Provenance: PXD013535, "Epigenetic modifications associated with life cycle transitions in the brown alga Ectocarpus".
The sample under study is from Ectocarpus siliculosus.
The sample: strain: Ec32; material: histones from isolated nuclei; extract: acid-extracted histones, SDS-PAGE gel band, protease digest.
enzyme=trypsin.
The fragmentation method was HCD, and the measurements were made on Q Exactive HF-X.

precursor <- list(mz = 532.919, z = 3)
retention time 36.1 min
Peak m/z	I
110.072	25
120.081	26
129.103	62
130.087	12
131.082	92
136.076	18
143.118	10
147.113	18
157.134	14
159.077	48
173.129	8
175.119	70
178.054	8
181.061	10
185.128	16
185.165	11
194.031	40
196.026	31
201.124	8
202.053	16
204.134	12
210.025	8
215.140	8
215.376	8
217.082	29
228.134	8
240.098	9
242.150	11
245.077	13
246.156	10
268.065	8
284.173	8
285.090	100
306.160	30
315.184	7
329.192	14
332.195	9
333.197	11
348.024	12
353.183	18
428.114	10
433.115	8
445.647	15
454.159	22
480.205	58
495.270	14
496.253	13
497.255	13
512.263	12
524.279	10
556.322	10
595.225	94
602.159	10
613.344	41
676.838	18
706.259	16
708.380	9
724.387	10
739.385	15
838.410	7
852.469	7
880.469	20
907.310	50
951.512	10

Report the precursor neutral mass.
The neutral mass is 1595.735 Da, from (m/z − 1.00728) × 3.

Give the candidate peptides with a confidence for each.
DESFEHIQVHEAR 99%

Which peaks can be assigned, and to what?
- 110.072: immonium H
- 120.081: immonium F
- 175.119: y1
- 217.082: a2
- 245.077: b2
- 246.156: y2
- 495.270: y8^2+
- 512.263: y4
- 676.838: y11^2+
- 739.385: y6
- 852.469: y7